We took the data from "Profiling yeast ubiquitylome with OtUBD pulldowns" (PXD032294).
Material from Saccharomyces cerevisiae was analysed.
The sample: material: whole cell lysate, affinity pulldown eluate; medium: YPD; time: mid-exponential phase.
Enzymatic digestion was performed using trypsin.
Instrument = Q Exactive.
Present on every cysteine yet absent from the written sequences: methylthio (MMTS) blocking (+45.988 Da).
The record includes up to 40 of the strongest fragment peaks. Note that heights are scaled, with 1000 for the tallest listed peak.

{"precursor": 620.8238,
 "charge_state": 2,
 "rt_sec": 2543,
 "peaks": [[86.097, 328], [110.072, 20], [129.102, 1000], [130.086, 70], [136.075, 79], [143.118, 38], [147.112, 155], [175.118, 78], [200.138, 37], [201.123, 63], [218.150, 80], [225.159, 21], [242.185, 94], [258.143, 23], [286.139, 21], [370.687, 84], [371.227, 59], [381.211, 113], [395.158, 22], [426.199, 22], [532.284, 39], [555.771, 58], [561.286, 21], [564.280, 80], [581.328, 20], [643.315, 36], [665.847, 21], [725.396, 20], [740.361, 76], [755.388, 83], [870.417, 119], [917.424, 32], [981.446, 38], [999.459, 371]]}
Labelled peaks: 147.112: y1 +K; 218.150: y2 +A; 381.211: y3 +Y; 581.328: y5 +SI; 755.388: y7 +SS; 870.417: y8 +D; 999.459: y9 +E; 564.280: y10(2+) +K; 242.185: b2 +LK; 371.227: b3 +E; 129.102: y1-18; 130.086: y1-17; 200.138: y2-18; 201.123: y2-17; 981.446: y9-18; 555.771: y10-17(2+); 225.159: b2-17; 258.143: int. KE; 86.097: immonium L/I; 136.075: immonium Y
Best hit: LKEDSSSIYAK
Conf.: 99%
Chemical formula: C54H89N13O20
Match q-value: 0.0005
Source protein: General negative regulator of transcription subunit 3 (NOT3, P06102)
Organism: Saccharomyces cerevisiae